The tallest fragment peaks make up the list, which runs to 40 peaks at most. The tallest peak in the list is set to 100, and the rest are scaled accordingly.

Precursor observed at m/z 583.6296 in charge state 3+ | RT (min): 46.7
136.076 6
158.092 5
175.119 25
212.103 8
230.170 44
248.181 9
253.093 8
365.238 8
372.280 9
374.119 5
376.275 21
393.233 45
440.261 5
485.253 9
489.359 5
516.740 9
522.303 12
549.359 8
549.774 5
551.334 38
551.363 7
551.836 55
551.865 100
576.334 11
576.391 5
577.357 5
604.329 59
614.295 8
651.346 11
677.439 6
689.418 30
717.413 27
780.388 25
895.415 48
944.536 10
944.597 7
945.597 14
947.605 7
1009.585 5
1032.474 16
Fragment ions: 175.119 -> y1 +R, 522.303 -> y4 +YAL, 651.346 -> y5 +E, 780.388 -> y6 +E, 895.415 -> y7 +D, 1032.474 -> y8 +H, 516.740 -> y8^2, 393.233 -> b1 +(tmt)-Y, 604.329 -> b3 +PN, 717.413 -> b4 +I, 485.253 -> b6^2 +HD, 549.774 -> b7^2 +E, 614.295 -> b8^2 +E, 158.092 -> y1-NH3, 365.238 -> a1, 576.334 -> a3, 689.418 -> a4, 212.103 -> int(PN), 253.093 -> int(HD), 374.119 -> int(DEE), 136.076 -> Y immonium, 230.170 -> intact tag
Candidate: (tmt)-YPNIHDEEYALR, very strong
Modified residues: a TMT 6/10/11-plex tag on the N-terminus; Elemental formula: C76[13C]4H118N19[15N]O24; Mass error: -3.6 ppm; Intensity explained: 57%; Bond coverage: 8 of 11; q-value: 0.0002; Protein match: asparaginase (CG-6428, Q9W4N6); Protein's organism: Drosophila melanogaster; Stretches of unproven order: P2-N3, Y9-L11

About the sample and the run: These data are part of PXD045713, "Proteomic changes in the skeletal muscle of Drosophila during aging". The sample was prepared from Drosophila melanogaster. Sample conditions: run type: fraction series; strain: w1118; material: thorax (skeletal muscle), male; mixed conditions: age 1 week and 8 weeks; fraction: 9. Digest: trypsin. Peptides were fragmented with HCD and the spectra were recorded on Orbitrap Fusion.